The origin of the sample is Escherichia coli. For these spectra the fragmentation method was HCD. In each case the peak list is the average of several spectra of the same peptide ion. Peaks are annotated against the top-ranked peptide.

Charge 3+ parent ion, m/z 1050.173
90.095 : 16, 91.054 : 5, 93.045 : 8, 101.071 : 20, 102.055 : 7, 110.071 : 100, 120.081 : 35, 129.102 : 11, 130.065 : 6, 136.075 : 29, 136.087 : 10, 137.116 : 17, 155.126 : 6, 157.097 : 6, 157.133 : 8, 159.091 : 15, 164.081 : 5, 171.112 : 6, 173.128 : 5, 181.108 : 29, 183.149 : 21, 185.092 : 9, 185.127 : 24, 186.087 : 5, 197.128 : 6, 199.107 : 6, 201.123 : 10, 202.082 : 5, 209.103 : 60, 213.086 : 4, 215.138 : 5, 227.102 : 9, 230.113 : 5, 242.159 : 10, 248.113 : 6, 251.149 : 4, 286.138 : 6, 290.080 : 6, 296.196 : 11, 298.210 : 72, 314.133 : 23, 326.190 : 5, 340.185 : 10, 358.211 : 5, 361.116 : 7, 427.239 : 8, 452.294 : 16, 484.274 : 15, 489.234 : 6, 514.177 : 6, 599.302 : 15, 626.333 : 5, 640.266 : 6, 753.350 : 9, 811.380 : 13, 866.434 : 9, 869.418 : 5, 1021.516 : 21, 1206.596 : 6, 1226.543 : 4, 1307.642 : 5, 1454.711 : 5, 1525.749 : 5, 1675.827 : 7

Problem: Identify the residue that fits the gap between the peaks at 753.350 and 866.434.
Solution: The observed gap, 113.084, agrees with the residue mass of leucine or isoleucine (L/I), 113.084.

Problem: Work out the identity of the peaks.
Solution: {"185.127": "y1 +R[+10.0083]", "298.210": "y2 +L", "484.274": "y4 +AD", "599.302": "y5 +D", "811.380": "y7 +PD", "1021.516": "y9 +PL", "1206.596": "y11 +GQ", "1307.642": "y12 +T", "1454.711": "y13 +F", "1525.749": "y14 +A", "209.103": "b2 +HA", "640.266": "b6", "753.350": "b7 +L", "866.434": "b8 +L", "1226.543": "b11 +C[+57.0215]EA", "181.108": "a2", "185.092": "internal PD-CO", "186.087": "internal GQ", "202.082": "internal NS", "213.086": "internal PD", "251.149": "internal LH", "290.080": "internal C[+57.0215]E", "361.116": "internal C[+57.0215]EA", "514.177": "internal PDDAD", "101.071": "Q immonium", "102.055": "E immonium", "110.071": "H immonium", "120.081": "F immonium"}

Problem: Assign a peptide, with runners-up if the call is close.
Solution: HATNSELLC[+57.0215]EAFLHAFTGQPLPDDADLR[+10.0083] 99%

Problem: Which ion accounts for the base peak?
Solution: The peak at m/z 110.071 is assigned to H immonium, which represents the immonium ion of histidine.

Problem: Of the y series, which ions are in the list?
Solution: y1, y2, y4, y5, y7, y9, y11, y12, y13 and y14.

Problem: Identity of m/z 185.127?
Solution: The ion at m/z 185.127 is y1, corresponding to the last residue (R), charge 1+.

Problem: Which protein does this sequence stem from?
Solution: Met repressor (metJ, P0A8U6), residues 51 to 78.